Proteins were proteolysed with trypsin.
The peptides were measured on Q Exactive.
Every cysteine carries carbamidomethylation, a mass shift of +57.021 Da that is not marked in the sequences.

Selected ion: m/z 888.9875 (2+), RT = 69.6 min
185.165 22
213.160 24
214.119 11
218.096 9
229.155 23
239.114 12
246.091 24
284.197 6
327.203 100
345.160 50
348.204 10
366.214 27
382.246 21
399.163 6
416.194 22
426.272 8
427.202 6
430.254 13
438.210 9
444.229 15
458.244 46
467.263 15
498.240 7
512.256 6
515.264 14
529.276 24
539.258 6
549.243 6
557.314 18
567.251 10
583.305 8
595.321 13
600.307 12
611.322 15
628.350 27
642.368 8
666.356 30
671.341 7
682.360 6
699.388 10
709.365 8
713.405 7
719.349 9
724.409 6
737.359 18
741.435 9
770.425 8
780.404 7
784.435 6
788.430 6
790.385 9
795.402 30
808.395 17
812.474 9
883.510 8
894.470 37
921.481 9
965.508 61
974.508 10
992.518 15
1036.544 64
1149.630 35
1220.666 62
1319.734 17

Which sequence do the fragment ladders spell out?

The precursor ion (m/z 888.9875, charge 2+) has a neutral mass of 1775.960 Da.

Reading the y ions from the C-terminus, with water plus a proton (19.018) as the start:
y2 229.155: +210.137 = a gap that could be L/I + P
y3 366.214: +137.059 = H
y4 467.263: +101.049 = T
y5 595.321: +128.058 = Q
y6 666.356: +71.035 = A
y7 795.402: +129.046 = E
y8 894.470: +99.068 = V
y9 965.508: +71.038 = A
y10 1036.544: +71.036 = A
y11 1149.630: +113.086 = L/I
y12 1220.666: +71.036 = A
y13 1319.734: +99.068 = V
Going from the last y ion to the whole peptide (MH+): 457.23 = a gap that this step does not resolve

Here is the b series, read from the N-terminus and starting from a proton (1.007):
b2 213.160: +212.153 = a gap that could be L/I + V
b3 327.203: +114.043 = N
b4 458.244: +131.041 = M
b5 557.314: +99.070 = V
b6 628.350: +71.036 = A
b7 741.435: +113.085 = L/I
b8 812.474: +71.039 = A
b9 883.510: +71.036 = A

These steps get as far as {212.153}NMVALAAVEAQTH{210.137}, leaving the gaps open. Any L could be I.

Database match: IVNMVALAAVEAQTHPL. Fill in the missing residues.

212.153 = IV (calculated 212.152)
210.137 = PL (calculated 210.137)
The whole peptide comes to 1775.960 Da, against 1775.960 measured.

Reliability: almost certain
Peaks accounted for:
327.203: b3+
1036.544: y10+
1220.666: y12+
965.508: y9+
345.160: internal VNM
458.244: b4+
894.470: y8+
1149.630: y11+
666.356: y6+
795.402: y7+
366.214: y3+
628.350: b6+
213.160: b2+
246.091: internal NM
229.155: y2+
185.165: a2+
416.194: internal NMVA
557.314: b5+
1319.734: y13+
467.263: y4+
444.229: internal VNMV
611.322: b6-NH3+
595.321: y5+
430.254: a4+
239.114: internal TH
214.119: internal VN
348.204: y3-H2O+
218.096: internal NM-CO
812.474: b8+
741.435: b7+
438.210: internal AQTH
883.510: b9+
724.409: b7-NH3+
284.197: internal VAL